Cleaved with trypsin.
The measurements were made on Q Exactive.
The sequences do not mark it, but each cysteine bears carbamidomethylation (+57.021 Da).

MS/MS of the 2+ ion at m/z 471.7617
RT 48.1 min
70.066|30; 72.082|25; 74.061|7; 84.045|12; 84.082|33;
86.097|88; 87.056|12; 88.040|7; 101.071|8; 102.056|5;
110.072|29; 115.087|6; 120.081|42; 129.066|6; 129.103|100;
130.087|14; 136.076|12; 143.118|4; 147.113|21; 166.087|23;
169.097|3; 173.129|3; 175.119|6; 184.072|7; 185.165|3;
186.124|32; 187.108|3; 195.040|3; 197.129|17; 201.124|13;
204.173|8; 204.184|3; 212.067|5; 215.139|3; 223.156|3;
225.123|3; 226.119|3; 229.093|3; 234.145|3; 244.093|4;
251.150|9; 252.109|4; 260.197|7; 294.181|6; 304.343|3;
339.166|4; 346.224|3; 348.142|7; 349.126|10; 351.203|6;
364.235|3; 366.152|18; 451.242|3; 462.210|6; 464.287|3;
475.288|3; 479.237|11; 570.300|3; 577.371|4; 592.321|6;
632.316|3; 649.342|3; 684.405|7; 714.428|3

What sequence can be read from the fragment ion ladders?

Since the precursor at m/z 471.7617 has charge 2+, its neutral mass is 941.509 Da.

Series: y; read from: C-terminus; start: water plus a proton (19.018):
y1 166.087: +147.069 = F
y2 294.181: +128.094 = K
y3 351.203: +57.022 = G
y4 464.287: +113.084 = L/I
y5 577.371: +113.084 = L/I
y6 714.428: +137.057 = H
From the end of the y ladder to the whole peptide (MH+): 228.09 = a gap, perhaps M + P, or N + N

From a start of one proton (1.007), the b ions read from the N-terminal end:
b2 229.093: +228.086 = a gap, perhaps M + P, or N + N
b3 366.152: +137.059 = H
b4 479.237: +113.085 = L/I
b5 592.321: +113.084 = L/I
b6 649.342: +57.021 = G
Last b -> MH+ - H2O (whole peptide): 275.16 = a gap, perhaps F + K

Result: [228.086]HLLGKF, incomplete where a mass is shown. Any L could be I.

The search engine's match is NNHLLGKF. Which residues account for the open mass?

NN weighs 228.086, for the gap of 228.086.
Its calculated mass is 941.508 Da, and the precursor gives 941.509.

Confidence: 0.99
Matched peaks:
  84.082 immonium K-NH3
  86.097 immonium L/I
  87.056 a1
  110.072 immonium H
  120.081 immonium F
  166.087 y1
  212.067 b2-NH3
  229.093 b2
  294.181 y2
  348.142 b3-H2O
  349.126 b3-NH3
  351.203 y3
  364.235 int. HLL
  366.152 b3
  451.242 a4
  462.210 b4-NH3
  464.287 y4
  479.237 b4
  577.371 y5
  592.321 b5
  632.316 b6-NH3
  649.342 b6
  714.428 y6